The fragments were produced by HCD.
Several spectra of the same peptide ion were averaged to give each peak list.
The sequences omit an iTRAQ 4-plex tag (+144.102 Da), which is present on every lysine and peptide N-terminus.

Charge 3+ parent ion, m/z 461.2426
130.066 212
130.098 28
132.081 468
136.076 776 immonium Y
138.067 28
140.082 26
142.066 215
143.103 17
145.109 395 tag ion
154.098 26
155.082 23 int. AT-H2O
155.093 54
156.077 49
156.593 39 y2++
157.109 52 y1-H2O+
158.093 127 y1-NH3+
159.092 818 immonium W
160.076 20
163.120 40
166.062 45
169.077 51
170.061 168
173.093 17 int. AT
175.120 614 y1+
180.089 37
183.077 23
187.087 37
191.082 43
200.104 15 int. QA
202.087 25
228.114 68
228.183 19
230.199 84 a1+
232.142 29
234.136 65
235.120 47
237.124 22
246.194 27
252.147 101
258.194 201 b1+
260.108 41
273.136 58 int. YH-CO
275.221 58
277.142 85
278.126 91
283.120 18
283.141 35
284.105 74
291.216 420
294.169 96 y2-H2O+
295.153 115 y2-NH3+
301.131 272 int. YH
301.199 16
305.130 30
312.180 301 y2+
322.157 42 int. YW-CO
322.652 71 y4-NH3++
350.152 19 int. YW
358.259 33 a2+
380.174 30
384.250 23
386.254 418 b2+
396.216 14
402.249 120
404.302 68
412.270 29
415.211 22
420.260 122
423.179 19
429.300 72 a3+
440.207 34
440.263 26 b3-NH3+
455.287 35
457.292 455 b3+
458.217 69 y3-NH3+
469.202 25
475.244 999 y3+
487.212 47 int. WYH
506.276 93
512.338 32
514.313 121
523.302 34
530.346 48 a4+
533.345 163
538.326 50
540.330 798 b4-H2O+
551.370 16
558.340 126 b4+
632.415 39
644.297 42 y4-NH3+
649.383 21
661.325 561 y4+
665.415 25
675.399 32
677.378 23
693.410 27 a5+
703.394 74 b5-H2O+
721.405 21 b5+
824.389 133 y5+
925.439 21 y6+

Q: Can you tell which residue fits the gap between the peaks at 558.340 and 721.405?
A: The step is 163.065; tyrosine (Y) has residue mass 163.063 and matches it.

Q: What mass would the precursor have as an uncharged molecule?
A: The value is 1380.706 Da, the product of (m/z − 1.00728) and 3.

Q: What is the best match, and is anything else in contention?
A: LQATYWYHR [high, 99%]

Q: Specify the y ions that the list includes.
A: y1, y2, y3, y4, y5 and y6.